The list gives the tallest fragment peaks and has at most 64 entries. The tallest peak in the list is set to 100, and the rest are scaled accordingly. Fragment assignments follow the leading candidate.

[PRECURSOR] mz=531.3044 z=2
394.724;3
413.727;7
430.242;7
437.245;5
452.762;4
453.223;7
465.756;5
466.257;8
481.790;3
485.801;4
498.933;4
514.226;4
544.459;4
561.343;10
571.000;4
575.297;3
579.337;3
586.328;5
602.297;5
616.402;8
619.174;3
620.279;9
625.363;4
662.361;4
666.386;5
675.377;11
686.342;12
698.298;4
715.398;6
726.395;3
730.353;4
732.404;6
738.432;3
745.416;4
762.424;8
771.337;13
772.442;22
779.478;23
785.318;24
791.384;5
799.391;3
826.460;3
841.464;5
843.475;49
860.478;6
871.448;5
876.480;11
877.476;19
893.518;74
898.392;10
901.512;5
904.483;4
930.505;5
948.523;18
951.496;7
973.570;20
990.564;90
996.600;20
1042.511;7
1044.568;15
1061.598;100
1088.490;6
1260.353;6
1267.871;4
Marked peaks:
616.402 → y5
779.478 → y6
893.518 → y7
990.564 → y8
602.297 → b5
843.475 → b7
930.505 → b8
465.756 → b8^2
876.480 → y7-NH3
826.460 → b7-NH3
413.727 → b7-NH3^2
1061.598 → prec
561.343 → internal-YRLK
772.442 → internal-PNYRLK
First choice: APNYRLKSL 99%
Elemental formula: C48H80N14O13; Monoisotopic mass: 1060.6029 Da; Precursor mass error: -8.2 ppm; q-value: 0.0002; Residues the ladder does not order: L6-K7

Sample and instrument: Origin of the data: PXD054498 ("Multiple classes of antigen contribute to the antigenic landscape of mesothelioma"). This one is from Homo sapiens. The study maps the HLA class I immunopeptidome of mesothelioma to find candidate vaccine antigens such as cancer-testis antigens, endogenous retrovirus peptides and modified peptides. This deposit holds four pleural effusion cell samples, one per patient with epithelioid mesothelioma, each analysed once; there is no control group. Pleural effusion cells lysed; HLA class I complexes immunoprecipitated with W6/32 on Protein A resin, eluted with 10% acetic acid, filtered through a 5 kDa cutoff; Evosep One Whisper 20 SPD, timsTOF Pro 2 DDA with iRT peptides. Experimental condition: material: pleural effusion cells; clinical group: epithelioid malignant pleural mesothelioma; extract: HLA class I peptides (W6/32 immunoprecipitation). The workflow contained no protease digestion step. Mass spectrometer: Bruker Daltonics timsTOF series.